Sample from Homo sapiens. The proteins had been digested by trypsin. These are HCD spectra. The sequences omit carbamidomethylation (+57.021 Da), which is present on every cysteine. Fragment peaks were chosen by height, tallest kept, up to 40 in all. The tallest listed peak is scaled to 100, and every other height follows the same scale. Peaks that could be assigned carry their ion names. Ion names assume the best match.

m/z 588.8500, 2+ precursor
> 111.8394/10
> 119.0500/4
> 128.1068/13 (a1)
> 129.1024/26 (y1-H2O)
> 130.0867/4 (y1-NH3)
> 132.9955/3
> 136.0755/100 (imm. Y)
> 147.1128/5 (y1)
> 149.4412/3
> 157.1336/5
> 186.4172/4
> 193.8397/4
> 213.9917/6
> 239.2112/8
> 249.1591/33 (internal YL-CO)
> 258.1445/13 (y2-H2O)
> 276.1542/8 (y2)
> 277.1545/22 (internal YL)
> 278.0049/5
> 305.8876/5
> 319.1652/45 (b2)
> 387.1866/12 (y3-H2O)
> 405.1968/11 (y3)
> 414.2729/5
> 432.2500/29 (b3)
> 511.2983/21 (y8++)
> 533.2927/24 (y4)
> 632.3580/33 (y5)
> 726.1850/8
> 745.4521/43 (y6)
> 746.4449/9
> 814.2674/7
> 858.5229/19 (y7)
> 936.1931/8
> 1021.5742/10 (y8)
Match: [Acetyl]-IYLLVKEEK [high]
Calculated mass: 1175.6802 Da; Precursor error: +4.5 ppm; Share of listed intensity explained: 83%; Bond coverage: 8 of 8; Residues the ladder does not order: none